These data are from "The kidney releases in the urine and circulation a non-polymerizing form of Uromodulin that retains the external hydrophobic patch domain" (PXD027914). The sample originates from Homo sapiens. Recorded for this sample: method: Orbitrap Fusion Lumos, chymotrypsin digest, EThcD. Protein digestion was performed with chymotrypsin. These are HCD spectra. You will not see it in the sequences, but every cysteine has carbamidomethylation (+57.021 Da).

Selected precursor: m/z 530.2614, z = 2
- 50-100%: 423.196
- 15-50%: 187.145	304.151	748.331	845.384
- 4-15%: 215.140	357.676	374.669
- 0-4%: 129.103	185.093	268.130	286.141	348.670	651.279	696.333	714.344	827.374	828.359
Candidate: TLPPSREEM
How sure: strong, 90%
Close rivals: n/a
PTMs: none | Cleavages seen: 3 of 8 | Order taken from the database: T1-L2, S5-M9
Fragment assignments:
y7²⁺ 423.196
y7 845.384
y6 748.331
a2 187.145
y6²⁺ 374.669
b2 215.140
y5 651.279
PS internal 185.093
PPSREE internal 696.333
y7-NH3 828.359
y7-H2O 827.374